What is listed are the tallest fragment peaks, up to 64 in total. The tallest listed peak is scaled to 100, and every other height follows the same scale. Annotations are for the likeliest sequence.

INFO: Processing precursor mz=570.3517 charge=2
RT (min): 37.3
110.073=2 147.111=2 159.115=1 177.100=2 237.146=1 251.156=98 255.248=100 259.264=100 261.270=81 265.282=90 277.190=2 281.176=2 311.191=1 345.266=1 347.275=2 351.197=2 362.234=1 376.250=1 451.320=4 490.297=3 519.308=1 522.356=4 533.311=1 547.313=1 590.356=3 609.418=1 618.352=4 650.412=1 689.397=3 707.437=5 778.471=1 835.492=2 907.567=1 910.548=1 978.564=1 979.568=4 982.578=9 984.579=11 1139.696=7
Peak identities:
y1 +K[TMTpro]: 451.320
y2 +A: 522.356
y4 +GA: 650.412
y5 +G: 707.437
y6 +A: 778.471
b1 +[TMTpro]-G: 362.234
b3 +AG: 490.297
b4 +G: 547.313
b5 +A: 618.352
b6 +A: 689.397
a5: 590.356
p: 1139.696
Leading candidate: [TMTpro]-GAGGAAK[TMTpro] (prob. 0.90)
Modifications: a TMTpro tag on the N-terminus and a TMTpro tag on K7
Chemical formula: C37[13C]14H88N10[15N]4O14
Calculated mass: 1138.6956 Da
Precursor error: -5.9 ppm
Matched intensity: 6%
Backbone bonds with an ion: 6 of 6
Organism: Cricetulus griseus

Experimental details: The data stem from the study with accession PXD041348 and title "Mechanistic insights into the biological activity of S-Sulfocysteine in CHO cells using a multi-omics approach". The sample was obtained from Cricetulus griseus. The sample: run type: fraction series; strain: CHO-K1 GS; material: cells; extract: tryptic peptides, high pH reversed-phase fraction; fraction: fraction 3. Proteolytic enzyme: trypsin. The instrument used was timsTOF Pro.